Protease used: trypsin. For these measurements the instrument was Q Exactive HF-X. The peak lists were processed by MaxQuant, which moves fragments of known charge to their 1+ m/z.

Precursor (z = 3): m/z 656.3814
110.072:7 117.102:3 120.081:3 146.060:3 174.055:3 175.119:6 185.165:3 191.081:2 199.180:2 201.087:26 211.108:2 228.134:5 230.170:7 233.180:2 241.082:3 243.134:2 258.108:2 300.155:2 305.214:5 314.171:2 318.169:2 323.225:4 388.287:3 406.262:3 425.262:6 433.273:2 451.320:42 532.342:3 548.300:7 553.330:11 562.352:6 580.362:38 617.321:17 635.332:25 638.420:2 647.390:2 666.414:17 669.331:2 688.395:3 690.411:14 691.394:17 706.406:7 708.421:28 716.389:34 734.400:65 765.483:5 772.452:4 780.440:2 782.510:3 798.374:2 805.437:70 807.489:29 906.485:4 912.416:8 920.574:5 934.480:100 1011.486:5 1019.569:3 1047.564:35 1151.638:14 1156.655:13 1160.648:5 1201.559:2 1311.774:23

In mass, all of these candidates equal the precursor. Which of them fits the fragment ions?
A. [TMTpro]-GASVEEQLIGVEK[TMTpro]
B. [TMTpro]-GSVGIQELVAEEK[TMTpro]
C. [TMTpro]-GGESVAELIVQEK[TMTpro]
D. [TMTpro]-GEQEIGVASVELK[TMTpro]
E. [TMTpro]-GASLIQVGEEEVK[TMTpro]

The peptide is [TMTpro]-GGESVAELIVQEK[TMTpro] (C). Ion matches (b and y): 3 for A, 3 for B, 12 for C, 1 for D and 2 for E.

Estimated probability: 99%
Peak identities: int(AE) at 201.087, int(VQ) at 228.134, int(EL) at 243.134, int(QE) at 258.108, int(VAE) at 300.155, intact tag at 305.214, int(AEL) at 314.171, y1 at 451.320, b3 at 548.300, y2-H2O at 562.352, y2 at 580.362, b4-H2O at 617.321, b4 at 635.332, y3-H2O at 690.411, y3-NH3 at 691.394, a5 at 706.406, y3 at 708.421, b5-H2O at 716.389, b5 at 734.400, b6 at 805.437, y4 at 807.489, a7 at 906.485, y5 at 920.574, b7 at 934.480, a8 at 1019.569, b8 at 1047.564, b9 at 1160.648